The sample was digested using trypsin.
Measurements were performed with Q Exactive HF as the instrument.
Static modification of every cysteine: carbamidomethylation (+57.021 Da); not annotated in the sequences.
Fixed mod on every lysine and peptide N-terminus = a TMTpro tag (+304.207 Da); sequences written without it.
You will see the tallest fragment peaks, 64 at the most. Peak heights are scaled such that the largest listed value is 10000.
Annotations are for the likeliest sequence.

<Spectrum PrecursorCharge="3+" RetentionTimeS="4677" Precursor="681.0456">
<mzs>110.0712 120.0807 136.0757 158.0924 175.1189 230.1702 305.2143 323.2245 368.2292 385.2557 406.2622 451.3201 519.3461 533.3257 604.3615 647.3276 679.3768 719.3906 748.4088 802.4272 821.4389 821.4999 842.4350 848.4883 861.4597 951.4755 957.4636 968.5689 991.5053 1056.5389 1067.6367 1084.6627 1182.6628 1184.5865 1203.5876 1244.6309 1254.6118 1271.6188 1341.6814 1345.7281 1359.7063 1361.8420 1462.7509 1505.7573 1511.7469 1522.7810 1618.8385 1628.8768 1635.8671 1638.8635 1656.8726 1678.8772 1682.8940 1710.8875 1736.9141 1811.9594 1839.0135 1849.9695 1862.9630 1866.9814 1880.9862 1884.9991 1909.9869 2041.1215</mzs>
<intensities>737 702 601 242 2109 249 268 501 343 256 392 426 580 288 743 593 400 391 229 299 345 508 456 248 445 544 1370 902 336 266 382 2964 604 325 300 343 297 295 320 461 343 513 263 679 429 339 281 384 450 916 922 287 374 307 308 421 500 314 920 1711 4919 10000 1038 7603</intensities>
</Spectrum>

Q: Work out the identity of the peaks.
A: 2041.1215 -> prec; 1084.6627 -> y(9); 175.1189 -> y(1); 957.4636 -> b(5); 1656.8726 -> b(11); 1638.8635 -> b(11)-H2O; 968.5689 -> y(8)-NH3; 120.0807 -> imm. F; 1505.7573 -> y(12)-NH3; 1182.6628 -> y(10)-NH3; 136.0757 -> imm. Y; 519.3461 -> b(2); 821.4999 -> y(7)-NH3; 1345.7281 -> y(11)-NH3; 842.4350 -> b(4); 1635.8671 -> y(13); 679.3768 -> b(3); 406.2622 -> b(1); 1628.8768 -> a(11); 1067.6367 -> y(9)-NH3; 368.2292 -> y(3)-NH3; 1359.7063 -> b(8); 1522.7810 -> y(12); 1849.9695 -> b(13)-NH3; 1736.9141 -> b(12)-NH3; 1618.8385 -> y(13)-NH3; 305.2143 -> cleaved tag; 1056.5389 -> b(6); 385.2557 -> y(3); 158.0924 -> y(1)-NH3

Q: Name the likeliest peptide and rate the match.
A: TICYDVFRPLSPLR (firm)

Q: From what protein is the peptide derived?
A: Gap junction protein (Gjc3, F1LPT0), residues 62 to 75 (shared; other genes: 2).

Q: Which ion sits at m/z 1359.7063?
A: The peak at m/z 1359.7063 is b(8): the first 8 residues (TICYDVFR), charge 1+.

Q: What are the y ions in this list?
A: y1, y3, y9, y12 and y13.

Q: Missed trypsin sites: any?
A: None were missed.